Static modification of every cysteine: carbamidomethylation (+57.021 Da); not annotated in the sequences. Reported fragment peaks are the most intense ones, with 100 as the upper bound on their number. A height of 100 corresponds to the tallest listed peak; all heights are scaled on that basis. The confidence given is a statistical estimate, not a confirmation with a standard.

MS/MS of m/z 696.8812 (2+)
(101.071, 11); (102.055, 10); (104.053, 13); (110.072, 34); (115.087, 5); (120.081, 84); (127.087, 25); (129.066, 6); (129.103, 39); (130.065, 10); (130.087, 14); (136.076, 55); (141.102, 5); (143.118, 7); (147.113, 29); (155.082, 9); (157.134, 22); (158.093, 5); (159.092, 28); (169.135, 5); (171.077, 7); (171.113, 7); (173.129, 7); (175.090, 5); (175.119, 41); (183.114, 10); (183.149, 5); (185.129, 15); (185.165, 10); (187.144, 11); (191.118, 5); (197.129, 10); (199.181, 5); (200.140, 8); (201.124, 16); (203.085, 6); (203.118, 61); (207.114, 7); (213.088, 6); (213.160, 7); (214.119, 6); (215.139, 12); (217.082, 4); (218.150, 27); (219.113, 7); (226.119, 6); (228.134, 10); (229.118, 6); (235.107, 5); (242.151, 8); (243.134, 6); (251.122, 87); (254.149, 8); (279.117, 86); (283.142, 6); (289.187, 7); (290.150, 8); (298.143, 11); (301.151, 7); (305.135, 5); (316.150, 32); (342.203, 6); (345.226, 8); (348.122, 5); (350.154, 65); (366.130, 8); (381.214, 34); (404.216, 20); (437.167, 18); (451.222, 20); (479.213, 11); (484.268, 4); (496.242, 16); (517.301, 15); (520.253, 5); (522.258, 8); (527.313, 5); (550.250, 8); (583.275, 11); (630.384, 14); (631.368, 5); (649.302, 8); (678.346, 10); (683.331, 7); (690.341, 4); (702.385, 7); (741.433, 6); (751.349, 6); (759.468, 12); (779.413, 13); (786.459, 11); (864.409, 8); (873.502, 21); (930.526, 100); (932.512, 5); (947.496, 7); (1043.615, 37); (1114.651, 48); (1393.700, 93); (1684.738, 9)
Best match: FMALGSGVIIDAAK
Reliability: 0.99
Molecular formula: C63H105N15O18S
Calculated mass: 1391.7483 Da
Intensity explained: 49%
Bonds covered: 10 of 13
Observed mass: 1391.748 Da
Order taken from the database: F1-M2, S6-V8
What each peak is:
- imm. M, 104.05
- imm. F, 120.08
- y1-H2O, 129.10
- y1-NH3, 130.09
- LG-CO internal, 143.12
- y1, 147.11
- AL-CO internal, 157.13
- LG internal, 171.11
- MA-CO internal, 175.09
- AL internal, 185.13
- VI-CO internal, 185.17
- y2-H2O, 200.14
- y2-NH3, 201.12
- MA internal, 203.09
- VI internal, 213.16
- y2, 218.15
- ID internal, 229.12
- ALG internal, 242.15
- a2, 251.12
- b2, 279.12
- y3, 289.19
- GSGV internal, 301.15
- IID internal, 342.20
- b3, 350.15
- y4, 404.22
- y5, 517.30
- b5, 520.25
- y6, 630.38
- y9, 873.50
- y10, 930.53
- y11, 1043.62
- y12, 1114.65

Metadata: The sample was taken from Enterobacter cloacae. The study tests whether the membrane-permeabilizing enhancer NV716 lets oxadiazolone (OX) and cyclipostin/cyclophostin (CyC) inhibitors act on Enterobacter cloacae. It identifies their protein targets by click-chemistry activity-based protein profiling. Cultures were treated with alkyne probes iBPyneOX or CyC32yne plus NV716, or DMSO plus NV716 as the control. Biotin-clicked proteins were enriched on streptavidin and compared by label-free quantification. Sample details: strain: ATCC 23355; material: cell lysate; extract: streptavidin enrichment of click-labelled proteins. The proteins had been digested by trypsin. The mass spectrometer was Q Exactive Plus. Where isotope peaks gave a fragment's charge, it was converted to its singly charged m/z.